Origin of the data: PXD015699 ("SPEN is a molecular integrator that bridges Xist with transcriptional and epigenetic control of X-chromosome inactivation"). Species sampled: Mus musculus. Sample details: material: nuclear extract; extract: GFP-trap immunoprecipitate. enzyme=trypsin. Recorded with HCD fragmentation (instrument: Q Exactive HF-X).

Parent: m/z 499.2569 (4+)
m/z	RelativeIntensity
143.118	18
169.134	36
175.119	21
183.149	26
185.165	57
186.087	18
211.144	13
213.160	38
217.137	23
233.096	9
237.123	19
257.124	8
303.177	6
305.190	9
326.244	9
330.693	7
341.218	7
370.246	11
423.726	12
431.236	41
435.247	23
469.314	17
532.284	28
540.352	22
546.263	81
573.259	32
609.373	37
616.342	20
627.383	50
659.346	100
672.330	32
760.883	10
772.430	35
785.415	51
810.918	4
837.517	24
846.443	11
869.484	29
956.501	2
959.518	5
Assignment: LMEMSKDSLLGEKGQTAR
Estimated probability: 90%
Runners-up: nothing close
Theoretical neutral mass: 1992.9972 Da; Error: +0.6 ppm; Bond coverage: 6 of 17; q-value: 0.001; Protein match: DNA replication licensing factor MCM7 (Mcm7, Q61881); Residues the ladder does not order: L1-E3, M4-L9, G11-E12, G14-A17
Interpreted peaks:
m/z 532.28: y5
m/z 217.14: a2
m/z 175.12: y1
m/z 423.73: y8^2+
m/z 846.44: y8
m/z 330.69: y6^2+
m/z 959.52: y9
m/z 810.92: y15^2+
Probable second peptide in the scan: KAAVVASPLLDQQR, charge 3, m/z 499.29; its peaks: y2 303.18, b4 370.25, y3 431.24, b5 469.31, b6 540.35, y4 546.26, b7 627.38, y5 659.35, y6 772.43, b9 837.52, y7 869.48